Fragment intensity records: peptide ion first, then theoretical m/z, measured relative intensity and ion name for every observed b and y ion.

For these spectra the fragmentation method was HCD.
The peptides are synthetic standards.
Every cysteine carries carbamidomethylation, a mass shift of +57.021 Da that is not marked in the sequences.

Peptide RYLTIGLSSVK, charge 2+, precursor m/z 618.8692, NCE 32
147.113 = 100 <y1>
246.181 = 40 <y2>
320.172 = 3 <b2>
324.197 = 2 <b5++>
333.213 = 25 <y3>
352.708 = 20 <b6++>
409.250 = 24 <b7++>
420.245 = 27 <y4>
433.256 = 5 <b3>
452.766 = 10 <b8++>
533.329 = 4 <y5>
534.303 = 11 <b4>
590.351 = 18 <y6>
647.388 = 31 <b5>
703.435 = 6 <y7>
704.409 = 70 <b6>
804.483 = 7 <y8>
817.493 = 42 <b7>
904.525 = 29 <b8>
917.567 = 5 <y9>
991.557 = 76 <b9>
1080.630 = 9 <y10>
1090.625 = 54 <b10>

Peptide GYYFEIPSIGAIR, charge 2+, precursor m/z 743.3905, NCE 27
175.119 = 1 <y1>
221.092 = 6 <b2>
288.203 = 1 <y2>
357.219 = 1 <y7++>
359.240 = 1 <y3>
384.155 = 16 <b3>
413.761 = 1 <y8++>
416.262 = 4 <y4>
529.346 = 1 <y5>
531.224 = 3 <b4>
551.816 = 1 <y10++>
616.378 = 2 <y6>
660.266 = 10 <b5>
713.430 = 100 <y7>
773.350 = 5 <b6>
826.515 = 20 <y8>
870.403 = 1 <b7>
955.557 = 18 <y9>
957.435 = 1 <b8>
1070.519 = 1 <b9>
1102.625 = 15 <y10>
1127.541 = 1 <b10>
1265.689 = 2 <y11>

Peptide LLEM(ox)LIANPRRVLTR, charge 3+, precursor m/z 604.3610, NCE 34
175.119 = 53 <y1>
227.175 = 100 <b2>
276.167 = 4 <y2>
322.714 = 11 <y5++>
356.218 = 30 <b3>
389.251 = 3 <y3>
449.291 = 14 <y7++>
488.319 = 8 <y4>
506.312 = 11 <y8++>
541.831 = 44 <y9++>
598.373 = 74 <y10++>
616.337 = 5 <b5>
654.915 = 67 <y11++>
728.432 = 39 <y12++>
729.422 = 5 <b6>
792.954 = 97 <y13++>
818.982 = 4 <b14++>
849.496 = 26 <y14++>

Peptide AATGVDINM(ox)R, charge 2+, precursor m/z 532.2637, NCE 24
143.081 = 18 <b2>
175.119 = 2 <y1>
244.129 = 18 <b3>
301.151 = 10 <b4>
322.154 = 3 <y2>
332.658 = 1 <y5++>
382.192 = 5 <y6++>
400.219 = 15 <b5>
410.703 = 6 <y7++>
436.197 = 24 <y3>
461.227 = 100 <y8++>
496.745 = 9 <y9++>
515.246 = 5 <b6>
549.281 = 20 <y4>
628.330 = 2 <b7>
664.308 = 92 <y5>
742.373 = 1 <b8>
763.377 = 21 <y6>
820.398 = 43 <y7>
889.408 = 1 <b9>
921.446 = 21 <y8>
992.483 = 1 <y9>

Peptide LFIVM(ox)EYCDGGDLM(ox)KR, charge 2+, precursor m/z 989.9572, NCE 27
175.119 = 60 <y1>
261.160 = 70 <b2>
374.244 = 81 <b3>
563.333 = 30 <y4>
792.403 = 77 <y7>
803.339 = 100 <y13++>
859.881 = 56 <y14++>
1067.461 = 49 <y9>
1230.524 = 70 <y10>
1359.567 = 52 <y11>
1506.602 = 38 <y12>

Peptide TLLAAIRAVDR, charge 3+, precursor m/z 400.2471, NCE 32
175.119 = 20 <y1>
215.139 = 9 <b2>
290.146 = 1 <y2>
308.680 = 1 <y5++>
328.223 = 1 <b3>
365.222 = 1 <y6++>
389.214 = 1 <y3>
400.741 = 8 <y7++>
436.259 = 30 <y8++>
460.251 = 5 <y4>
492.801 = 100 <y9++>
549.343 = 11 <y10++>
616.353 = 1 <y5>

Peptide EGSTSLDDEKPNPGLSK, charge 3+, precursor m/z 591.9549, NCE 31
147.113 = 7 <y1>
187.071 = 7 <b2>
234.145 = 18 <y2>
251.155 = 2 <y5++>
274.103 = 3 <b3>
347.229 = 3 <y3>
356.703 = 8 <y7++>
404.250 = 2 <y4>
420.751 = 8 <y8++>
485.272 = 15 <y9++>
501.303 = 24 <y5>
542.785 = 22 <y10++>
575.267 = 1 <b6>
600.299 = 87 <y11++>
615.346 = 5 <y6>
656.841 = 78 <y12++>
700.357 = 100 <y13++>
712.399 = 61 <y7>
750.881 = 20 <y14++>
794.397 = 13 <y15++>
822.907 = 7 <y16++>
840.494 = 7 <y8>
969.536 = 4 <y9>
1084.563 = 3 <y10>
1199.590 = 4 <y11>

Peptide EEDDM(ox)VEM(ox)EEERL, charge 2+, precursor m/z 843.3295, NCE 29
259.092 = 11 <b2>
288.203 = 25 <y2>
374.119 = 3 <b3>
417.246 = 29 <y3>
489.146 = 10 <b4>
525.742 = 1 <y8++>
546.288 = 31 <y4>
599.260 = 8 <y9++>
636.182 = 11 <b5>
656.773 = 2 <y10++>
675.331 = 35 <y5>
714.287 = 2 <y11++>
735.250 = 6 <b6>
777.782 = 1 <b12++>
822.366 = 52 <y6>
864.293 = 3 <b7>
951.409 = 100 <y7>
1011.328 = 1 <b8>
1050.477 = 47 <y8>
1140.371 = 1 <b9>
1197.513 = 9 <y9>
1312.540 = 7 <y10>
1427.567 = 11 <y11>

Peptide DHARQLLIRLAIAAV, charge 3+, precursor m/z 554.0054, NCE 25
118.086 = 23 <y1>
189.123 = 19 <y2>
253.093 = 2 <b2>
260.160 = 2 <y3>
361.191 = 2 <b6++>
373.245 = 1 <y4>
417.733 = 2 <b7++>
552.325 = 1 <b9++>
557.366 = 1 <y6>
644.386 = 5 <b11++>
700.928 = 27 <b12++>
704.462 = 2 <y13++>
736.446 = 85 <b13++>
771.965 = 100 <b14++>
826.551 = 1 <y8>

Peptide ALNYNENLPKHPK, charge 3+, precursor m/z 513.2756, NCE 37
147.113 = 17 <y1>
185.128 = 43 <b2>
191.116 = 3 <y3++>
244.166 = 100 <y2>
299.171 = 8 <b3>
303.690 = 6 <y5++>
360.232 = 2 <y6++>
381.224 = 38 <y3>
481.775 = 6 <y8++>
509.319 = 4 <y4>
538.796 = 13 <y9++>
606.372 = 92 <y5>
620.328 = 12 <y10++>
677.349 = 13 <y11++>
719.456 = 14 <y6>
833.499 = 20 <y7>
962.542 = 17 <y8>
1076.585 = 25 <y9>

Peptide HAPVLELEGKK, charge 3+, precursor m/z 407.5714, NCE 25
147.113 = 6 <y1>
166.618 = 1 <y3++>
203.116 = 1 <b4++>
209.103 = 27 <b2>
231.140 = 2 <y4++>
259.658 = 5 <b5++>
275.208 = 2 <y2>
287.682 = 19 <y5++>
306.156 = 2 <b3>
324.179 = 6 <b6++>
332.229 = 22 <y3>
352.203 = 6 <y6++>
380.721 = 1 <b7++>
405.224 = 100 <b4>
408.745 = 7 <y7++>
445.243 = 1 <b8++>
458.279 = 1 <y8++>
461.272 = 41 <y4>
473.753 = 1 <b9++>
506.806 = 13 <y9++>
518.309 = 49 <b5>
537.801 = 1 <b10++>
542.324 = 5 <y10++>
574.356 = 51 <y5>
647.351 = 46 <b6>
703.398 = 38 <y6>
760.435 = 5 <b7>
816.483 = 8 <y7>
889.478 = 1 <b8>
915.551 = 1 <y8>
946.499 = 1 <b9>

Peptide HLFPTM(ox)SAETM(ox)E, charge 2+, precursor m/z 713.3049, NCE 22
148.060 = 21 <y1>
251.150 = 26 <b2>
295.096 = 94 <y2>
396.144 = 94 <y3>
398.219 = 65 <b3>
451.215 = 7 <b8++>
515.737 = 14 <b9++>
525.186 = 20 <y4>
566.261 = 35 <b10++>
596.223 = 7 <y5>
596.319 = 8 <b5>
639.778 = 27 <b11++>
683.255 = 20 <y6>
743.354 = 30 <b6>
830.387 = 12 <b7>
901.424 = 46 <b8>
1028.391 = 35 <y9>
1030.466 = 100 <b9>
1131.514 = 62 <b10>
1175.459 = 6 <y10>
1278.549 = 8 <b11>

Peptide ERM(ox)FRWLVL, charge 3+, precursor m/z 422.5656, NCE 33
132.102 = 100 <y1>
231.170 = 3 <y2>
286.151 = 5 <b2>
368.682 = 49 <b5++>
461.721 = 51 <b6++>
518.263 = 59 <b7++>
567.797 = 10 <b8++>
686.435 = 28 <y5>

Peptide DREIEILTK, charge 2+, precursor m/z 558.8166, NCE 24
147.113 = 22 <y1>
248.160 = 38 <y2>
272.135 = 2 <b2>
361.245 = 10 <y3>
378.698 = 1 <b6++>
401.178 = 1 <b3>
435.240 = 4 <b7++>
474.329 = 16 <y4>
485.764 = 11 <b8++>
501.303 = 100 <y8++>
514.262 = 1 <b4>
603.371 = 2 <y5>
643.305 = 23 <b5>
716.455 = 1 <y6>
756.389 = 25 <b6>
845.498 = 3 <y7>
869.473 = 42 <b7>
970.520 = 22 <b8>